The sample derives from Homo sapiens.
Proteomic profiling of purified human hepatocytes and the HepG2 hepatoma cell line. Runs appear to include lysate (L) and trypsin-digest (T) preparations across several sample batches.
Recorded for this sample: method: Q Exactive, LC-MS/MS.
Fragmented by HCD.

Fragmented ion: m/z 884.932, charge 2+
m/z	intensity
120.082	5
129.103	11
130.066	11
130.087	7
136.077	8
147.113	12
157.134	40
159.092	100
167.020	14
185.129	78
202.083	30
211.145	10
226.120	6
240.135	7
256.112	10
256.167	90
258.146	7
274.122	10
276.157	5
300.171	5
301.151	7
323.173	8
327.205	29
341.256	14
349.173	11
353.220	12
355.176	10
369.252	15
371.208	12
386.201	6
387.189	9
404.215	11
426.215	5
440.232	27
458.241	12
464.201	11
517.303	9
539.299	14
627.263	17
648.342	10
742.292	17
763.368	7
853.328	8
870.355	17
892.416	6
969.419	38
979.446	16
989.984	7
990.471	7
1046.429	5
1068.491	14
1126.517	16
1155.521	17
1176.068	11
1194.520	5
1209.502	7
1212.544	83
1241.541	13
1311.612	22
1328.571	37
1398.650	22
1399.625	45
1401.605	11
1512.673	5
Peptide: ALWSVGSVVQDYDSDK
Posterior probability: 0.99
Formula: C78H117N19O28
Cleavages seen: 13 of 15
Protein's organism: Homo sapiens
Measured neutral mass: 1767.849 Da
Residues whose order the peaks leave open: A1-L2, S14-D15
Annotation:
129.103: y1-18
130.087: y1-17
136.077: Y immonium
147.113: y1
157.134: a2
159.092: W immonium
185.129: b2
256.112: WS-18 internal
274.122: WS internal
300.171: LW internal
327.205: VVQ internal
349.173: y3
371.208: b3
440.232: b4-18
458.241: b4
464.201: y4
539.299: b5-18
627.263: y5
742.292: y6
853.328: y7-17
870.355: y7
969.419: y8
1068.491: y9
1155.521: y10
1212.544: y11
1311.612: y12
1398.650: y13